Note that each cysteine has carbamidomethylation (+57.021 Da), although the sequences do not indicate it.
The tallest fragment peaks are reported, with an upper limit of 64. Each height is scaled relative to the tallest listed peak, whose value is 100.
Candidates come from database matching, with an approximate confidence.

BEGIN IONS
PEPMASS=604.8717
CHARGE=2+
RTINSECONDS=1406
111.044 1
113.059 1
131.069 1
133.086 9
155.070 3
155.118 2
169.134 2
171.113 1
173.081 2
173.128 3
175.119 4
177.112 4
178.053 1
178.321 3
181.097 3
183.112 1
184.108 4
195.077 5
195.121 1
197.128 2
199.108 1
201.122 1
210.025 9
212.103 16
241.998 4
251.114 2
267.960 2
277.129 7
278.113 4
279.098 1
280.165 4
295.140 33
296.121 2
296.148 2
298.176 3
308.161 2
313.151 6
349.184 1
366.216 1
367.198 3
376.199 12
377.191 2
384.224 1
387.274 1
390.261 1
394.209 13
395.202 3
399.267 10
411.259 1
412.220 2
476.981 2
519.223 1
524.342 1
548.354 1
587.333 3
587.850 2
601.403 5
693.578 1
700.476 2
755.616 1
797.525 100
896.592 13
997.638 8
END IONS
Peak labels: y1 +R = 175.119; y3 +LV = 387.274; y5 +TL = 601.403; y6 +V = 700.476; y7 +P = 797.525; y7²⁺ = 399.267; y8 +V = 896.592; y9 +T = 997.638; b2 +NP = 212.103; b3 +T = 313.151; b4 +V = 412.220; y7-H2O²⁺ = 390.261; b2-NH3 = 195.077; b3-H2O = 295.140; b3-NH3 = 296.121; b4-H2O = 394.209; a2 = 184.108; a4 = 384.224; internal-VP-CO = 169.134; internal-PT-CO = 171.113; internal-TV-CO = 173.128; internal-PT-H2O = 181.097; internal-TV-H2O = 183.112; internal-VP = 197.128; internal-PT = 199.108; internal-TV = 201.122; internal-PTV-H2O = 280.165; internal-PTV = 298.176; internal-PVTL = 411.259; internal-PVTLL = 524.342
Peptide call: NPTVPVTLLVR
Assignment confidence: 99%
Not ruled out: none
Modifications: none
Chemical formula: C55H97N15O15
Theoretical neutral mass: 1207.7289 Da
Mass error: -0.0 ppm
Bonds covered: 7 of 10
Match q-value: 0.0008
Precursor neutral mass: 1207.729 Da

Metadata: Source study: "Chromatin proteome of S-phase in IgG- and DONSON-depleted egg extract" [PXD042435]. Origin (species): Xenopus laevis. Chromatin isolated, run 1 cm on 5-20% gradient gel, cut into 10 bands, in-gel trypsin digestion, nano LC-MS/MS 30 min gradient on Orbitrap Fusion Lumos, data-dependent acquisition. Recorded for this sample: material: egg extract replicating chromatin; fraction: band 08. The sample was digested using trypsin. For these measurements the instrument was Orbitrap Fusion Lumos.